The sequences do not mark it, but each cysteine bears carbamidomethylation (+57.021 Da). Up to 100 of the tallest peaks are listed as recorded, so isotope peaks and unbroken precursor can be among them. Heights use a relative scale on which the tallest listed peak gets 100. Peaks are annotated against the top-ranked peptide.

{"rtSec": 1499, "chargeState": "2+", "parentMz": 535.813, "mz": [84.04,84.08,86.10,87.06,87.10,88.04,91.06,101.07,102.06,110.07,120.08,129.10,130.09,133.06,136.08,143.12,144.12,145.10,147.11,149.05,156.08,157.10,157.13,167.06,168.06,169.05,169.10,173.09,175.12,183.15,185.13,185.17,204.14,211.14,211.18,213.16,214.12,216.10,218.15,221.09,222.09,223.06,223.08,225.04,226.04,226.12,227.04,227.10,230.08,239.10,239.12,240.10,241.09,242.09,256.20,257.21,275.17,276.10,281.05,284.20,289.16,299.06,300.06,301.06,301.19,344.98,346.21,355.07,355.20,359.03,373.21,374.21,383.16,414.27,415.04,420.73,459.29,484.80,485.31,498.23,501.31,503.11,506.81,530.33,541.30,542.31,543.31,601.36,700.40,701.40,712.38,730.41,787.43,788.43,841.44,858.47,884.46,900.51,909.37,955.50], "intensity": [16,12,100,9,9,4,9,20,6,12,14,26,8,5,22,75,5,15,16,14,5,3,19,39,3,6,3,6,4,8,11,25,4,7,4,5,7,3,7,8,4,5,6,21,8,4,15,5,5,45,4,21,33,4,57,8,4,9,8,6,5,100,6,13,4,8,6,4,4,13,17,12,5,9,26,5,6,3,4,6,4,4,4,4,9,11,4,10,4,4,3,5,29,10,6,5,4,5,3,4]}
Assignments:
Imm-L/I: 86.10
y1-H2O: 129.10
a2: 185.17
Imm-Q: 101.07
y1: 147.11
Imm-E-H2O: 84.04
Imm-K-NH3: 84.08
y7: 601.36
b5: 541.30
Imm-L/I isotope: 87.10
y1-NH3: 130.09
y2: 218.15
Imm-E: 102.06
y9-NH3: 841.44
y5: 459.29
y4: 346.21
b2: 213.16
y8: 730.41
y9: 858.47
y9-H2O(2+): 420.73
y6: 530.33
y7(2+): 301.19
y3: 275.17
Top hit: LVQEAALAGAK
Match confidence: 0.99
Other contenders: n/a
PTMs: none | Molecular formula: C47H83N13O15 | Intensity explained: 25% | Bond coverage: 9 of 10 | Stretches of unproven order: L1-V2

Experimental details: Conditions of this sample: organism: Arabidopsis thaliana; strain: Columbia; material: submerged culture medium; genotype: wild type; medium: B5 liquid medium with 1% sucrose; extract: Lys-C/trypsin digest. Digestion: trypsin. Data were collected with HCD fragmentation on Q Exactive.